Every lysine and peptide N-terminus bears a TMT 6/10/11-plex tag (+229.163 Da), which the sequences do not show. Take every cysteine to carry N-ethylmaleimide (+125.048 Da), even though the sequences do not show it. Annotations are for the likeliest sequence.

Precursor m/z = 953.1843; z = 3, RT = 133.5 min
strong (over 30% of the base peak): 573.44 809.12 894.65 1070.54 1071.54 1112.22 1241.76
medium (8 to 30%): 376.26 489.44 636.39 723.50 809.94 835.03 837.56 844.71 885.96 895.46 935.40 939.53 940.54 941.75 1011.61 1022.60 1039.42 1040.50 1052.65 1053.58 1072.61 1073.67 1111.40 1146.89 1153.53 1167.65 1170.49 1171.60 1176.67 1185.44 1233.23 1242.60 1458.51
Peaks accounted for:
1070.54: b8
1071.54: b8 13C
1241.76: y9 or b21++
894.65: y14++
809.12: b13++
573.44: b3
376.26: y1
489.44: y2
844.71: b14++
636.39: y3
723.50: y4
1052.65: b8-H2O
1039.42: y7
1053.58: b8-H2O 13C
1185.44: b20++
1170.49: y8
1111.40: b19++
939.53: b7-H2O
1022.60: y7-NH3
1171.60: y8 13C
837.56: y5
1167.65: b9
1153.53: y8-NH3
Candidates:
1) VMIPLSSIPTYNAAMDSNSFLK, 0.99
Modifications: only the fixed ones; Monoisotopic mass: 2856.5171 Da; Mass error: +4.9 ppm; Backbone bonds with an ion: 11 of 21; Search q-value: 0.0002; Source protein: Zinc fingers and homeoboxes protein 3 (Zhx3, Q8C0Q2); Protein positions: 295-316; Organism: Mus musculus; Residues whose order the peaks leave open: V1-I3, P4-I8, T10-A13, D16-S17

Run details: Sample origin: Mus musculus. The peptides result from digestion with trypsin. For these measurements the instrument was LTQ Orbitrap Velos and fragmentation was done by CID. MS2 resolution: low (0.5 m/z tolerance).